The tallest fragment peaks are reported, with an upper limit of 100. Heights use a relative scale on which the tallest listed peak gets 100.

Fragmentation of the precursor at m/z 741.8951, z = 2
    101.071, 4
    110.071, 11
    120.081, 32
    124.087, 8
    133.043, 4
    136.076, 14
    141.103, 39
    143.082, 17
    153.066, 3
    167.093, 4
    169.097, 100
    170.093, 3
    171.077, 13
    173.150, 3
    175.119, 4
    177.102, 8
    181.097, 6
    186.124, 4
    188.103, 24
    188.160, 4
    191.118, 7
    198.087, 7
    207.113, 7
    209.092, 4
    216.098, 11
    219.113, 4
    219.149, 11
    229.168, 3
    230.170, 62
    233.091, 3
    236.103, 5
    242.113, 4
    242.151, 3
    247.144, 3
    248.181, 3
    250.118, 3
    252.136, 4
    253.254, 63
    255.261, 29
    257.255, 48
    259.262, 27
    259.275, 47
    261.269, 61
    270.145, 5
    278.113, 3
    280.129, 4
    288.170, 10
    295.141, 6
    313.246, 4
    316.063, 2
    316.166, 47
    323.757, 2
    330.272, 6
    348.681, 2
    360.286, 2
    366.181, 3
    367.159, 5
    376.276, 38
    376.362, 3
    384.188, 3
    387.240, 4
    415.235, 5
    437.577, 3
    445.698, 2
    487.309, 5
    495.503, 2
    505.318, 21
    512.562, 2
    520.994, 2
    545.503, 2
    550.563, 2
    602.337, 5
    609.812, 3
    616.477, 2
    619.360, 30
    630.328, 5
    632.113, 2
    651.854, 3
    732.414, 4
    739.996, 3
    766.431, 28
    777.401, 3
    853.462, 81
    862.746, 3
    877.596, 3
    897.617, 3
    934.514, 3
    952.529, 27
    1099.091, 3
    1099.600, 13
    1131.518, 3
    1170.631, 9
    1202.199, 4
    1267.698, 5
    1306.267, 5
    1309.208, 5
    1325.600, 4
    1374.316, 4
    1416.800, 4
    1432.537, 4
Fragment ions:
- y1+ +K[TMT6plex], 376.28
- y2+ +E, 505.32
- y3+ +N, 619.36
- y4+ +F, 766.43
- y5+ +S, 853.46
- y6+ +V, 952.53
- y7+ +F, 1099.60
- y8+ +A, 1170.63
- y9+ +P, 1267.70
- b2+ +NT, 216.10
- b4+ +PA, 384.19
- b6+ +FV, 630.33
- y2-H2O+, 487.31
- y3-NH3+, 602.34
- y6-H2O+, 934.51
- b2-H2O+, 198.09
- b3-H2O+, 295.14
- b4-H2O+, 366.18
- b4-NH3+, 367.16
- a2+, 188.10
- internal-TPA-H2O, 252.14
- internal-TPA, 270.15
- internal-PAF, 316.17
- internal-PAFV, 415.24
- imm. F, 120.08
- intact tag, 230.17
Peptide candidates:
- NTPAFVSFNEK[TMT6plex] (prob. 0.99)
Modifications: a TMT 6/10/11-plex tag on K11 | Molecular formula: C65[13C]4H104N15[15N]O20 | Theoretical neutral mass: 1481.7717 Da | Cleavages seen: 9 of 10 | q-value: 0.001 | Observed mass: 1481.776 Da | Order not fixed by the main ion series: N1-T2

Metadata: Taxonomy: Mytilus galloprovincialis. The digestion used trypsin. The instrument was LTQ Orbitrap Elite.